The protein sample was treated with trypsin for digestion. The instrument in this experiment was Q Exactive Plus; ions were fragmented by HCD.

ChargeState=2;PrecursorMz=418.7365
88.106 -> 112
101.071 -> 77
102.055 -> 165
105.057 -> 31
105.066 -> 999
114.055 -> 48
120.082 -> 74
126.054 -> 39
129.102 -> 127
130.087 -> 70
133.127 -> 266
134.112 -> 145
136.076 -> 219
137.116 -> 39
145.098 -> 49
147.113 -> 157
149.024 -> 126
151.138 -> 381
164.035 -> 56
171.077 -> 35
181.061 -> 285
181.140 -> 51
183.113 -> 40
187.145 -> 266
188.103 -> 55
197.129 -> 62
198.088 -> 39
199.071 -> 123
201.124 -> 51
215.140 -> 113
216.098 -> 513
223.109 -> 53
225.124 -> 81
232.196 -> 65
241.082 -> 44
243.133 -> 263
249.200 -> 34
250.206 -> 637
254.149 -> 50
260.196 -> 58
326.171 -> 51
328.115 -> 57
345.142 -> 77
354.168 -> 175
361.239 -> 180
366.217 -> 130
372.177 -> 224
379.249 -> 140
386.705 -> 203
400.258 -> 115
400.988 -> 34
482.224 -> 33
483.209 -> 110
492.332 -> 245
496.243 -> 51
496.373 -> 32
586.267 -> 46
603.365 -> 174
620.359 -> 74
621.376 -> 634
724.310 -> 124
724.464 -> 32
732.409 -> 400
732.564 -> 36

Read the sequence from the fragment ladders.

The precursor appears at m/z 418.7365 with charge 2+; its neutral mass is 835.458 Da.

The y-ion series, read from the C-terminus, with a start of 19.018 (water plus a proton):
y1 151.138: +132.120 = K(+4.03)
y2 250.206: +99.068 = V
y3 379.249: +129.043 = E
y4 492.332: +113.083 = L/I
y5 621.376: +129.044 = E
The last y ion falls 215.09 short of MH+, which corresponds to a gap (could be N + T, or Q + S, in either order)

b ladder (N-terminus first), start = proton (1.007):
b2 216.098: +215.091 = a gap (could be N + T, or Q + S, in either order)
b3 345.142: +129.044 = E

Together the steps give [gap 215.091]ELEVK[Label:2H(4)], with each open stretch written as its mass. Each L may be isoleucine.

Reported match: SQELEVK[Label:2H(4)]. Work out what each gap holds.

215.091 = SQ (calculated 215.091)
Its calculated mass is 835.459 Da, and the precursor gives 835.458.

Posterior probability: 0.99
Peaks accounted for: 101.071 -> Q immonium, 102.055 -> E immonium, 133.127 -> y1-18, 134.112 -> y1-17, 151.138 -> y1, 188.103 -> a2, 198.088 -> b2-18, 199.071 -> b2-17, 215.140 -> EL-28 internal, 216.098 -> b2, 225.124 -> EL-18 internal, 232.196 -> y2-18, 243.133 -> EL internal, 250.206 -> y2, 328.115 -> b3-17, 345.142 -> b3, 354.168 -> ELE-18 internal, 361.239 -> y3-18, 366.217 -> y6-18(2+), 372.177 -> ELE internal, 379.249 -> y3, 492.332 -> y4, 603.365 -> y5-18, 621.376 -> y5, 732.409 -> y6-17